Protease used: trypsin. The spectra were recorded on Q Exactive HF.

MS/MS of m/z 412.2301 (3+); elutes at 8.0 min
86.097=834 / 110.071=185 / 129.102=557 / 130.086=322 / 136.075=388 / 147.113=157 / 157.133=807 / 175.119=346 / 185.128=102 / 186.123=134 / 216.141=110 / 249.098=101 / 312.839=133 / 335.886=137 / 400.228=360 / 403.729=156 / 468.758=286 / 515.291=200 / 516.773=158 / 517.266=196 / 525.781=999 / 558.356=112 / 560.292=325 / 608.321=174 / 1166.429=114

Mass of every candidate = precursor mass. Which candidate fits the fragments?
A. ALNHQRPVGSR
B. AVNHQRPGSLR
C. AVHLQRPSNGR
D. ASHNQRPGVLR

Candidate A. Ion types: b and y; matched: 6 for A, 1 for B, 1 for C and 1 for D.

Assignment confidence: 99%
Marked peaks: 525.781 y9(2+), 86.097 L/I immonium, 157.133 a2, 400.228 y7(2+), 175.119 y1, 468.758 y8(2+), 515.291 y5, 517.266 y9-NH3(2+), 110.071 H immonium, 516.773 y9-H2O(2+), 312.839 y8(3+), 185.128 b2